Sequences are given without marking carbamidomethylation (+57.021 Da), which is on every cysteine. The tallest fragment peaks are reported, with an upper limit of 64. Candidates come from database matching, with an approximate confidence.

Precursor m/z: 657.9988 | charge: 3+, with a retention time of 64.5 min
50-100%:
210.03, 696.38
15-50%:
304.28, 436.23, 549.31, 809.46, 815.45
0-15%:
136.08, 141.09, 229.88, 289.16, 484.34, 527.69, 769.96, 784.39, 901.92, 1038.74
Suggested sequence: ENSQEVLSEFLFIFGGR
Reliability: highly likely, 90%
Modifications: none | Formula: C90H134N22O28 | Error: +0.4 ppm | Matched intensity: 39% | Backbone bonds with an ion: 5 of 16 | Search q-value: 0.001 | From protein: Corepressor complex CRC230 (TGGT1_305340, S7VWG3) | Location: 734-750 | Species: Toxoplasma gondii | Order taken from the database: E1-F10, G15-R17
Matched peaks:
696.38: y(6)
436.23: y(4)
549.31: y(5)
809.46: y(7)
289.16: y(3)

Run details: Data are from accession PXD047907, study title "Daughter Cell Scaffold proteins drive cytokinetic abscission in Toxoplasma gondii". Sampled organism(s): Toxoplasma gondii GT1. Enzymatic digestion was performed using trypsin. The mass spectrometer used for acquisition was Q Exactive.